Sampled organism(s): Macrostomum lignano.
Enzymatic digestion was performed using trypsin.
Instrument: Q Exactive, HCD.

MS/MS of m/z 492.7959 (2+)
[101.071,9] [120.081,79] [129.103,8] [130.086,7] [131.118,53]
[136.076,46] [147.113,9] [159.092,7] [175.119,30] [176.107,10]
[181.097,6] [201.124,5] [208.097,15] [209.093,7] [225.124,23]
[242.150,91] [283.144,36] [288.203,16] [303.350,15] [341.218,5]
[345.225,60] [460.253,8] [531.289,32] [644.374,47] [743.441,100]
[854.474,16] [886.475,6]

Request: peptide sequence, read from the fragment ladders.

The uncharged mass of the precursor at m/z 492.7959 (2+) is 983.577 Da.

y series | from C-terminus | start H2O + H+ (19.018):
y1 175.119: +156.101 = R
y2 288.203: +113.084 = L/I
y3 345.225: +57.022 = G
y4 460.253: +115.028 = D
y5 531.289: +71.036 = A
y6 644.374: +113.085 = L/I
y7 743.441: +99.067 = V
From: last y ion; to: whole peptide (MH+); difference: 241.14 = a gap that may be L/I + Q (this step gives no order)

b series, read from the N-terminus, beginning at a proton (1.007):
b2 242.150: +241.143 = a gap that may be L/I + Q (this step gives no order)
b3 341.218: +99.068 = V

That gives [gap 241.143]VLADGLR; these steps do not settle the rest. L is written for L/I.

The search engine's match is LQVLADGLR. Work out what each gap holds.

Gap 241.143 -> LQ (241.143)
The whole peptide comes to 983.576 Da, against 983.577 measured.

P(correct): 99%
Fragment assignments:
101.071: Imm-Q
175.119: y1
225.124: b2-NH3
242.150: b2
288.203: y2
341.218: b3
345.225: y3
460.253: y4
531.289: y5
644.374: y6
743.441: y7
854.474: y8-NH3